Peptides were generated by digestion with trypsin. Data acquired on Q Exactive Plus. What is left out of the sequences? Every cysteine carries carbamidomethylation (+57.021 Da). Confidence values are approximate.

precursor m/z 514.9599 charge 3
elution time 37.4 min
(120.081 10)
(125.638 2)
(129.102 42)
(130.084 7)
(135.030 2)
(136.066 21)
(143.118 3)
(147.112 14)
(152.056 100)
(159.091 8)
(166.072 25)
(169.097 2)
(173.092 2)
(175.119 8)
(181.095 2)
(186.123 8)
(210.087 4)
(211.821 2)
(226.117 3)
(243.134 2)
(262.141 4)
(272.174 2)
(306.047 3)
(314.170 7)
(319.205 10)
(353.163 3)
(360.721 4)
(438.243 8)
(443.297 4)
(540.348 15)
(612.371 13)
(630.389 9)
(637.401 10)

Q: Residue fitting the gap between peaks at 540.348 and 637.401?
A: Delta = 97.053; match: proline (P) (residue mass 97.053).

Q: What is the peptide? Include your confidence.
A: GKLEAIIT[Phospho]PPPAKK (confident, 99%)

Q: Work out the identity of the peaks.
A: {"129.102": "y1-H2O", "540.348": "y5", "147.112": "y1", "612.371": "b6", "319.205": "y6^2+", "637.401": "y6", "630.389": "y12-H3PO4^2+", "186.123": "b2", "130.084": "y1-NH3", "314.170": "internal-LEA", "360.721": "y7-H3PO4^2+", "443.297": "y4", "169.097": "b2-NH3"}

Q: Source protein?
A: Core histone macro-H2A.1 (MACROH2A1, O75367), residues 122 to 135.

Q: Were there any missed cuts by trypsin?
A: missed=2; after K2 and K13.